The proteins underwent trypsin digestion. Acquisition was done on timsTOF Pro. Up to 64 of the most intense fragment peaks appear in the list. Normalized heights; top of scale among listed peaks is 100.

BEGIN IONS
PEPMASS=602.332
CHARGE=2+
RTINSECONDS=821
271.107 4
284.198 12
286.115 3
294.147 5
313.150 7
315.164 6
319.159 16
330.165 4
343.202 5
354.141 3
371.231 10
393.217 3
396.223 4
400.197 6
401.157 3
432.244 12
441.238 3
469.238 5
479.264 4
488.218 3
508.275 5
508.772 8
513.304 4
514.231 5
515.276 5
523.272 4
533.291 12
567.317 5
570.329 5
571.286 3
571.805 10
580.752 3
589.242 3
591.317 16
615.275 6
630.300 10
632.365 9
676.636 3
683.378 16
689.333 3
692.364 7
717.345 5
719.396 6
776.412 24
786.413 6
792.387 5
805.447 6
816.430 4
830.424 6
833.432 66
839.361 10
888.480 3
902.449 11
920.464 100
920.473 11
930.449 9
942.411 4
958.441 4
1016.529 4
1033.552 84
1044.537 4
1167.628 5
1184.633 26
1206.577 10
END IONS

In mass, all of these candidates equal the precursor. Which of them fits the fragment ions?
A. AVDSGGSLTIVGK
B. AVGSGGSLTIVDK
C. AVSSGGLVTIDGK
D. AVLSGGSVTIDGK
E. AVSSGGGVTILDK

D, which is AVLSGGSVTIDGK.

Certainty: fairly confident, 85%
Other possibilities: AVISGGSVTIDGK - doubtful, 15%
Peak identities under the best match:
mz,ion
284.20,b3
315.16,internal LSGG
319.16,y3
330.17,internal TID
371.23,b4
432.24,y4
508.28,y11-H2O++
508.77,y11-NH3++
515.28,y5-H2O
533.29,y5
632.37,y6
719.40,y7
776.41,y8
833.43,y9
902.45,y10-H2O
920.46,y10
1016.53,y11-NH3
1033.55,y11